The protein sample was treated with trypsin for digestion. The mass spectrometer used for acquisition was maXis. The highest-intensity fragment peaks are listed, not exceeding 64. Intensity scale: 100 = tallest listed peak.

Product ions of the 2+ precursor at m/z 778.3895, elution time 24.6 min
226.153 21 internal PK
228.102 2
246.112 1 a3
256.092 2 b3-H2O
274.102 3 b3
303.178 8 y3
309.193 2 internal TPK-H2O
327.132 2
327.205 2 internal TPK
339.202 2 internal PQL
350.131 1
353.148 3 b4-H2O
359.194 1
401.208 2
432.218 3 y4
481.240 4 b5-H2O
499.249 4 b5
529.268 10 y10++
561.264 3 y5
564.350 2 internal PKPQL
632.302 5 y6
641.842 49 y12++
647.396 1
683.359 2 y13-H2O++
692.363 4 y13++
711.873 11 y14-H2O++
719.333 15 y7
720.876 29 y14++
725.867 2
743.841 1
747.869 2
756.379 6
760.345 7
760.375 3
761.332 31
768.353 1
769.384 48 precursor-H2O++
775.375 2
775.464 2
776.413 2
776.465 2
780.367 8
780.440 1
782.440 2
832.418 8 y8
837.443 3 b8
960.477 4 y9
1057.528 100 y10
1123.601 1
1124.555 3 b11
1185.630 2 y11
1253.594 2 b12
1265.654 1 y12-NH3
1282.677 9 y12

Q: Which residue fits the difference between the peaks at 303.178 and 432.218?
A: Observed difference: 129.040. Matching residue: glutamate (E). Residue mass: 129.043.

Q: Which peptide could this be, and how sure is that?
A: DGTPKPQLSAEEAGR (99%)